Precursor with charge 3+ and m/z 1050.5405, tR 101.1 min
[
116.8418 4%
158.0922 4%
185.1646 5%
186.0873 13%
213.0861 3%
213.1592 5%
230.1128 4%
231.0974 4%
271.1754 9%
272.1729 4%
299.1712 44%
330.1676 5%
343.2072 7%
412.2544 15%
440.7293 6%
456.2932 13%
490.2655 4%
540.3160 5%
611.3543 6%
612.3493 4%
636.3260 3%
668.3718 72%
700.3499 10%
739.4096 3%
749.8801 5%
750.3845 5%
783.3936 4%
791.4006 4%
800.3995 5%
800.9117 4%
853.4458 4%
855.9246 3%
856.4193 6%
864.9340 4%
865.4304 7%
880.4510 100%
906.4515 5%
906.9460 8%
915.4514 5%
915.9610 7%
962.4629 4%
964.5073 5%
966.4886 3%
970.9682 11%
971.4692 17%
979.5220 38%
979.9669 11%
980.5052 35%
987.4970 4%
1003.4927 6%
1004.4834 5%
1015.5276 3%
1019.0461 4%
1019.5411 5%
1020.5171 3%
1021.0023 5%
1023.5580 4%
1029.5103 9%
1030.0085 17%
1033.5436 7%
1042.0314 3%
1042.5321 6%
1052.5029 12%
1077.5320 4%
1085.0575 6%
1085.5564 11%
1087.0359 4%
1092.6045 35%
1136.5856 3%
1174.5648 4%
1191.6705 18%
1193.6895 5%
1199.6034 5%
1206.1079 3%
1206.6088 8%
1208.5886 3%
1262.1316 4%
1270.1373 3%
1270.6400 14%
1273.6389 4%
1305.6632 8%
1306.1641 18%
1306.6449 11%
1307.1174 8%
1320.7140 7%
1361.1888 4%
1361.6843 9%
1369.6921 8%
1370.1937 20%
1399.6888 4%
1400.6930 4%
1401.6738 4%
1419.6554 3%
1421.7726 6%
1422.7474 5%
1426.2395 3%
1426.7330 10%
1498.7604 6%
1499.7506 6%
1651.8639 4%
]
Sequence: unknown

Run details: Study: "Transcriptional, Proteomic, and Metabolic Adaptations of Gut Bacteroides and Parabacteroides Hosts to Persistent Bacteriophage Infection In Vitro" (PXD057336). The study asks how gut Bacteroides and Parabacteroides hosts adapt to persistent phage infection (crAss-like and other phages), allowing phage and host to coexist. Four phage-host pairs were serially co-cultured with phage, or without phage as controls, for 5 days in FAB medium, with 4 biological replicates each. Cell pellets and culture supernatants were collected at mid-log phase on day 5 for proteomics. The protease used was trypsin. Note that the data were acquired on Orbitrap Exploris 480 with HCD fragmentation.